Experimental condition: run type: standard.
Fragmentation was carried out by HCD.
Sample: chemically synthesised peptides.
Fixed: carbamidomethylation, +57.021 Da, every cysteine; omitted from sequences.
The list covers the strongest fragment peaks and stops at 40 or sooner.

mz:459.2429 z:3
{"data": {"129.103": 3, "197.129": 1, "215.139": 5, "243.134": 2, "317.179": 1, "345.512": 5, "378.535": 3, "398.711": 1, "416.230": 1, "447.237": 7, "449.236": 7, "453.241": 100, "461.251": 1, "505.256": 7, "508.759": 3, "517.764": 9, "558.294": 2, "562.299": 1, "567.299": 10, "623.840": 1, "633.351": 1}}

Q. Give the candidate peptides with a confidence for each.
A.
- ELVHTYKGCIR (very high)

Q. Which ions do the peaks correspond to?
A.
a2	215.139
b2	243.134
y5^2+	317.179
y8^3+	345.512
y9^3+	378.535
y6^2+	398.711
y10^3+	416.230
y7^2+	449.236
prec-H2O^3+	453.241
b4-H2O	461.251
y4	505.256
y8-H2O^2+	508.759
y8^2+	517.764
y9-H2O^2+	558.294
b5-H2O	562.299
y9^2+	567.299
y10^2+	623.840
y5	633.351